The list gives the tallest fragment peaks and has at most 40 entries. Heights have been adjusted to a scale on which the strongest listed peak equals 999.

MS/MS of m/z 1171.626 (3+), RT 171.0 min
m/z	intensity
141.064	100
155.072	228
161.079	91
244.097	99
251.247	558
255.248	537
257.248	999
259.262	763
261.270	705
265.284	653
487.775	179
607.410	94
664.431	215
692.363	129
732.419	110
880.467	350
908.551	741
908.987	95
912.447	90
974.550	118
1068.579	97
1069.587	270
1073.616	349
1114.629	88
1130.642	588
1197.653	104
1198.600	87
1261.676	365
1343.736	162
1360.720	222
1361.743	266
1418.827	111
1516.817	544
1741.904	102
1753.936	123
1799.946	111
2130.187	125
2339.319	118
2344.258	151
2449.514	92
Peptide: [TMTpro]-VAEQLEVGMVGVNEGLISSVEC[Carbamidomethyl]PFGGVK[TMTpro]
ID confidence: probable, 90%
PTMs: a TMTpro tag on the N-terminus, carbamidomethylation on C22 and a TMTpro tag on K28 | Formula: C142[13C]14H256N34[15N]4O48S2 | Theoretical neutral mass: 3511.8552 Da | Intensity explained: 34% | Backbone bonds with an ion: 12 of 27 | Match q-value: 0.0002 | Precursor neutral mass: 3511.856 Da | Order taken from the database: V1-Q4, L5-E6, V10-V12, N13-E14, G15-S18, S19-E21, P23-F24, G26-K28
Labelled peaks:
y6 908.551
b8 1130.642
b12 1516.817
b9 1261.676
b7 1073.616
y4 664.431
b10-NH3 1343.736
y10 2+ 692.363
y14 1753.936
b6 974.550
b4 732.419
b14-H2O 1741.904
y7 1068.579
y3 607.410

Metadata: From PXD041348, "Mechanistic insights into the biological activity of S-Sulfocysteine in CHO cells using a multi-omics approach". Sample source (organism): Cricetulus griseus. Experimental condition: run type: fraction series; strain: CHO-K1 GS; material: cells; extract: tryptic peptides, high pH reversed-phase fraction; fraction: fraction 3. Digestion: trypsin. Instrument used: timsTOF Pro.